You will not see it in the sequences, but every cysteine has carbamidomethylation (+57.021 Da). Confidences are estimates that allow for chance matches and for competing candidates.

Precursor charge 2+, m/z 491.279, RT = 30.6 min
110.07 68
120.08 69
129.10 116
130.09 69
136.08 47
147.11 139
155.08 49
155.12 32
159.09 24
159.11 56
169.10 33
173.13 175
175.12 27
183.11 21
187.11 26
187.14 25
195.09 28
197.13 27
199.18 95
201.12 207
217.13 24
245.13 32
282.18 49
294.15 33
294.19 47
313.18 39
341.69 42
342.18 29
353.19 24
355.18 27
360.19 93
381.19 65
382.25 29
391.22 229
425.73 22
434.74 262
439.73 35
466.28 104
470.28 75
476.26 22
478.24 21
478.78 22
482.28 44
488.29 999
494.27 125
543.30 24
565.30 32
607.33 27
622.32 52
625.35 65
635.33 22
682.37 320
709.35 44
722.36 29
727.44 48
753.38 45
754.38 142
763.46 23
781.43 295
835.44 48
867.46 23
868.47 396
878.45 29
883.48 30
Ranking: {"LSVGHPPFK": "99%"}
Modifications: none
Elemental formula: C47H72N12O11
Share of listed intensity explained: 74%
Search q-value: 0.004
Cleavage: one end was not made by the enzyme
Residues the ladder does not order: P6-F8
Matched peaks: 147.11 = y1; 488.29 = y4; 625.35 = y5; 313.18 = y5²⁺; 682.37 = y6; 341.69 = y6²⁺; 781.43 = y7; 868.47 = y8; 434.74 = y8²⁺; 201.12 = b2; 494.27 = b5; 835.44 = b8; 129.10 = y1-H2O; 130.09 = y1-NH3; 470.28 = y4-H2O; 425.73 = y8-H2O²⁺; 183.11 = b2-H2O; 282.18 = b3-H2O; 476.26 = b5-H2O; 173.13 = a2; 466.28 = a5; 482.28 = parent-H2O²⁺; 159.11 = internal-SV-CO; 169.10 = internal-SV-H2O; 187.11 = internal-SV; 195.09 = internal-GH; 217.13 = internal-PF-CO; 245.13 = internal-PF; 294.15 = internal-VGH; 342.18 = internal-PPF; 381.19 = internal-SVGH; 110.07 = Imm-H; 120.08 = Imm-F

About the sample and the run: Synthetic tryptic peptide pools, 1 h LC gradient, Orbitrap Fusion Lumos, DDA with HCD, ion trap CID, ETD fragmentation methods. Recorded for this sample: run type: standard; material: synthetic tryptic peptide pool. Fragmentation was carried out by HCD. Source: synthetic peptides.